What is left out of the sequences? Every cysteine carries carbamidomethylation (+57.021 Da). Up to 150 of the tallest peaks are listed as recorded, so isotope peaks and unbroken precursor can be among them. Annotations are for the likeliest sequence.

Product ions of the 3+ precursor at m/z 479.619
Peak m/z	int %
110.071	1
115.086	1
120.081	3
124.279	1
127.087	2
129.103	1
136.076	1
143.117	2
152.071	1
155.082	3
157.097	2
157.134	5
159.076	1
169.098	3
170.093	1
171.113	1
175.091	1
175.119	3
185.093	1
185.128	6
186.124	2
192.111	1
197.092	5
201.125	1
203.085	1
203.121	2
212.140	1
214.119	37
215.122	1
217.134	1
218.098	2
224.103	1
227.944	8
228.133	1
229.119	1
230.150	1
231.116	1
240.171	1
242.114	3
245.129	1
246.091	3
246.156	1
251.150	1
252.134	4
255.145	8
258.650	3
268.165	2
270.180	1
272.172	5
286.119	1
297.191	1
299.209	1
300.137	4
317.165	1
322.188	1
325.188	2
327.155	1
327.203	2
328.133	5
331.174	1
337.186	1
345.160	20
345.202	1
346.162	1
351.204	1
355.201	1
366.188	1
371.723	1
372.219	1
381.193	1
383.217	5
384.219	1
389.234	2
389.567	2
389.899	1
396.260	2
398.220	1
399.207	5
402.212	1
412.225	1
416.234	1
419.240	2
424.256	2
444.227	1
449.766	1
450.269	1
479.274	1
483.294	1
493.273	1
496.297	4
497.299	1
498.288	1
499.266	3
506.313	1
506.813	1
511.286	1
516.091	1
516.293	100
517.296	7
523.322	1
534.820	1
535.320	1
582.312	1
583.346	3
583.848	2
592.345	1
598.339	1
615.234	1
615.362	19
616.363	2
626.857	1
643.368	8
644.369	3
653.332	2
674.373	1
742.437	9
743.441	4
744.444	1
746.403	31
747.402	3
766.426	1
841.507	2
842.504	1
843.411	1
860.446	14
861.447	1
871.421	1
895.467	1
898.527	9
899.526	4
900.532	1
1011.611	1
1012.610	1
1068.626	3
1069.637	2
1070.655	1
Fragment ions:
  175.119 y1
  246.156 y2
  383.217 y3
  192.111 y3(2+)
  496.297 y4
  643.368 y5
  322.188 y5(2+)
  742.437 y6
  371.723 y6(2+)
  841.507 y7
  898.527 y8
  449.766 y8(2+)
  1011.611 y9
  506.313 y9(2+)
  1068.626 y10
  534.820 y10(2+)
  583.346 y11(2+)
  389.234 y11(3+)
  626.857 y12(2+)
  185.128 b2
  366.188 y3-17
  351.204 b4-18
  157.134 a2
  110.071 immonium H
  120.081 immonium F
  384.219 y3 isotope
  389.567 y11(3+) isotope
  389.899 y11(3+) 2nd isotope
  450.269 y8(2+) isotope
  497.299 y4 isotope
  506.813 y9(2+) isotope
  535.320 y10(2+) isotope
  583.848 y11(2+) isotope
  644.369 y5 isotope
  743.441 y6 isotope
  744.444 y6 2nd isotope
  842.504 y7 isotope
  899.526 y8 isotope
  900.532 y8 2nd isotope
  1012.610 y9 isotope
  1069.637 y10 isotope
Peptide matches:
1. LASPGLGVVFLHAR, 0.99
Elemental formula: C67H109N19O16 | Bonds covered: 12 of 13 | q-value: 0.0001 | Precursor neutral mass: 1435.835 Da

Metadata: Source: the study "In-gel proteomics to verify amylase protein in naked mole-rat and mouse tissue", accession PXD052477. Species in the dataset: Mus musculus and Heterocephalus glaber. Sample conditions: extract: in-gel tryptic digest. Protease for the digest: trypsin. Mass spectrometer: Orbitrap Exploris 480. Fragmentation method: HCD.